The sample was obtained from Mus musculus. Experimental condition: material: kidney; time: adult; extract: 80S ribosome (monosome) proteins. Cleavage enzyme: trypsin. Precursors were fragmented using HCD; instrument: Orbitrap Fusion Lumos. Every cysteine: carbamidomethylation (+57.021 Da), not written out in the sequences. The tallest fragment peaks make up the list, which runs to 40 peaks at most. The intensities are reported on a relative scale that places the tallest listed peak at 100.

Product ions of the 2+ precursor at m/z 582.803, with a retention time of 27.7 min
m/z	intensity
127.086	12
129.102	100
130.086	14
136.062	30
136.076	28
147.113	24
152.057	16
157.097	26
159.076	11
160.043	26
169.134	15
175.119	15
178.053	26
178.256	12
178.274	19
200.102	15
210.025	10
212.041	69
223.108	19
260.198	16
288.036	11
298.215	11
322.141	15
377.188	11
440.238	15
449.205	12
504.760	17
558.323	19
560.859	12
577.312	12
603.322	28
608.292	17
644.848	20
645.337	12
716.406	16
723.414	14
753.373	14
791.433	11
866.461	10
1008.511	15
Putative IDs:
- GVEYIKDGQR	0.99
Monoisotopic mass: 1163.5935 Da
Explained intensity: 34%
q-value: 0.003
Protein: Choline dehydrogenase, mitochondrial (Chdh, Q8BJ64)
Species: Mus musculus
Precursor neutral mass: 1163.591 Da
Specificity: one end was not made by the enzyme
Assignments: a2 at 129.102 | imm. Y at 136.076 | y5 at 603.322 | b2 at 157.097 | y8++ at 504.760 | y6 at 716.406 | y8 at 1008.511 | y7++ at 440.238 | y1 at 175.119 | b4 at 449.205